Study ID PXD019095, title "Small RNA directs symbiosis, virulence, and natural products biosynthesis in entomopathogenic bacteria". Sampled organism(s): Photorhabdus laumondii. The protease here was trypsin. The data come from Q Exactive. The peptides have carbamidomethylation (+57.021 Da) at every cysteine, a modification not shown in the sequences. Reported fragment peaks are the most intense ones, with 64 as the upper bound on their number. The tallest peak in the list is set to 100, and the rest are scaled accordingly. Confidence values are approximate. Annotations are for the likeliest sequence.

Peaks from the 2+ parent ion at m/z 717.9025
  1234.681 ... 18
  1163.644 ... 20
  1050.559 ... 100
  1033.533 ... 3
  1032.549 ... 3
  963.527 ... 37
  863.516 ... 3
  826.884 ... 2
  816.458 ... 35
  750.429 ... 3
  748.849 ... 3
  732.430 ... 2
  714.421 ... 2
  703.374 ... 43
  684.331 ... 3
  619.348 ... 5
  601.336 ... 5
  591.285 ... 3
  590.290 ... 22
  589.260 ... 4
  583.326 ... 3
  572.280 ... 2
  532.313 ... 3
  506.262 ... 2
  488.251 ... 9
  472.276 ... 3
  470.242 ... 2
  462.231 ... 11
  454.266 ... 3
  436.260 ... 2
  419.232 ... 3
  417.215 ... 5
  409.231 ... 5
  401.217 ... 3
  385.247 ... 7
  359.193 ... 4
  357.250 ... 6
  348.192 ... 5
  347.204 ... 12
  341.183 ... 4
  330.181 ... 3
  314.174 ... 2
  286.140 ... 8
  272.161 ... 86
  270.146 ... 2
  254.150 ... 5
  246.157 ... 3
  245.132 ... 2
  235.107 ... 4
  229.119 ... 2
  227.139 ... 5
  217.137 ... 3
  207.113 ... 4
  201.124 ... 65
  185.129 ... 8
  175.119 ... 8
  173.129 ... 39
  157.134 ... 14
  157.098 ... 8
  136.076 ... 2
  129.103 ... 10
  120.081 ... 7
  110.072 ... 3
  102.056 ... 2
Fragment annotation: 120.081 is imm(F) | 157.134 is int LA-CO | 173.129 is a2 | 175.119 is y1 | 185.129 is int LA | 201.124 is b2 | 207.113 is int SF-CO | 235.107 is int SF | 246.157 is y2 | 254.150 is b3-H2O | 272.161 is b3 | 330.181 is y3-NH3 | 347.204 is y3 | 348.192 is int ISF | 357.250 is a4 | 385.247 is b4 | 419.232 is int AISF | 454.266 is b5-H2O | 462.231 is y4 | 472.276 is b5 | 572.280 is y5-H2O | 590.290 is y5 | 591.285 is y5 isotope | 601.336 is b6-H2O | 619.348 is b6 | 703.374 is y6 | 714.421 is b7-H2O | 732.430 is b7 | 816.458 is y7 | 963.527 is y8 | 1032.549 is y9-H2O | 1033.533 is y9-NH3 | 1050.559 is y9 | 1163.644 is y10 | 1234.681 is y11
Possible sequences:
1) SLAISFILQDTAR, probability 99%
Modified residues: none
Chemical formula: C64H107N17O20
Matched intensity: 85%
Cleavages seen: 11 of 12
Taxon: Photorhabdus laumondii
Precursor neutral mass: 1433.790 Da